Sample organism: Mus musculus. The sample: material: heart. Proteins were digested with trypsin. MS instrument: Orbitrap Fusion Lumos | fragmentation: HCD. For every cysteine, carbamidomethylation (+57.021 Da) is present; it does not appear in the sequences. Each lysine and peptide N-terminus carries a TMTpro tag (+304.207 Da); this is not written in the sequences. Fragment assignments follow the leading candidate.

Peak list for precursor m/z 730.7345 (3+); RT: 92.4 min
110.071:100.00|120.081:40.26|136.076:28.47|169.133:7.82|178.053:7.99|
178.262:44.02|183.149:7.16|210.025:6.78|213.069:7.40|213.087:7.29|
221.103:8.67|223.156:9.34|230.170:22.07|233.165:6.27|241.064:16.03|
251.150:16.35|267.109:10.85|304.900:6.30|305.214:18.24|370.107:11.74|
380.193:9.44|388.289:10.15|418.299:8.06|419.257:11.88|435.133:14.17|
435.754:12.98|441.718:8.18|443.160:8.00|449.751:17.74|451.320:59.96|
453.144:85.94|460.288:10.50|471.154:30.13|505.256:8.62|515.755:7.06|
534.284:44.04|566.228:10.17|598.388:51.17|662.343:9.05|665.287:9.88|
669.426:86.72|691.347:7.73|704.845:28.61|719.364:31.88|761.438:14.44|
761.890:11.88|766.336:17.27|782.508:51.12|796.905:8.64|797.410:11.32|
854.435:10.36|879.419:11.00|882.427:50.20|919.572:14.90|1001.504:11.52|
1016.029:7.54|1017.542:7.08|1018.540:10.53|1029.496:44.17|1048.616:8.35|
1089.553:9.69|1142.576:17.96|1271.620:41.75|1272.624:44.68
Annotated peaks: y1 +K at 451.320, y2 +F at 598.388, y3 +A at 669.426, y4 +L at 782.508, y5 +H at 919.572, y5 2+ at 460.288, y6 +E at 1048.616, b1 +N at 419.257, b2 +N(+0.98) at 534.284, b4 +GA at 662.343, b5 +G at 719.364, b6 +Y at 882.427, b7 +F at 1029.496, b8 +L at 1142.576, b9 +E at 1271.620, b10 2+ +H at 704.845, b12 2+ +LA at 796.905, a6 at 854.435, a7 at 1001.504, int. HL-CO at 223.156, int. HL at 251.150, int. EH at 267.109, int. LEH at 380.193, Imm-H at 110.071, Imm-F at 120.081, Imm-Y at 136.076, whole tag at 305.214, b12 2+ iso1 at 797.410, b9 iso1 at 1272.624
Top hit: NN(+0.98)GAGYFLEHLAFK
Estimated probability: 98%
Molecular formula: C90[13C]14H154N20[15N]4O27
Calculated mass: 2189.1766 Da
Precursor mass error: +2.3 ppm
Bonds covered: 12 of 13
Protein: Cytochrome b-c1 complex subunit 1, mitochondrial (Uqcrc1, Q9CZ13)
Protein's organism: Mus musculus
Precursor neutral mass: 2189.182 Da